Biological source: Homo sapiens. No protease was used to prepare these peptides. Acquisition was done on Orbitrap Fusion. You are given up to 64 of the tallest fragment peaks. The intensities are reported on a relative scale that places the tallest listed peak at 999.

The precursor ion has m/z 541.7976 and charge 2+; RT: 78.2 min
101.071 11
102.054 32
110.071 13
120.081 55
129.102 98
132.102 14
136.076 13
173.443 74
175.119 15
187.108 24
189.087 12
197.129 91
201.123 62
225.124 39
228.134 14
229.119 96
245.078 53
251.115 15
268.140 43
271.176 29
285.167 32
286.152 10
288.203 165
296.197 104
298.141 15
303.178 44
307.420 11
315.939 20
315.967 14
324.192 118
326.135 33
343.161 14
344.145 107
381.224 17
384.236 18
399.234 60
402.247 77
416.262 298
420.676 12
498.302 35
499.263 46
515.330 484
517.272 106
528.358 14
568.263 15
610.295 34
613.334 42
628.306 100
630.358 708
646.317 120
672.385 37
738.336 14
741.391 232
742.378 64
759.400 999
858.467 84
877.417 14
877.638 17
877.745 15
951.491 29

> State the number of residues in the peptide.
9 residues.

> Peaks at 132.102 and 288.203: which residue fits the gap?
Between the peaks lies a gap of 156.101, matching arginine (R), for which the residue mass is 156.101.

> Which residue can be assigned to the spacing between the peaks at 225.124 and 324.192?
Gap of 99.068 observed, consistent with residue mass 99.068 for valine (V).

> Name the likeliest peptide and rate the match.
(pyro)-QLVEDVQRL
Match confidence: firm, 99%

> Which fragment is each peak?
101.071: imm Q, 102.054: imm E, 132.102: y1, 197.129: a2, 201.123: internal VE-CO, 225.124: b2, 228.134: internal VQ, 229.119: internal VE, 245.078: internal ED, 271.176: y2-NH3, 285.167: internal QR, 288.203: y2, 296.197: a3, 324.192: b3, 326.135: internal VED-H2O, 343.161: internal DVQ, 344.145: internal VED, 384.236: internal VQR, 399.234: y3-NH3, 416.262: y3, 498.302: y4-NH3, 499.263: internal DVQR, 515.330: y4, 568.263: b5, 613.334: y5-NH3, 630.358: y5, 741.391: y6-H2O, 742.378: y6-NH3, 759.400: y6, 858.467: y7, 951.491: b8

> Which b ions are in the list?
b2, b3, b5 and b8.

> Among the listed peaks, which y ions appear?
y1, y2, y3, y4, y5, y6 and y7.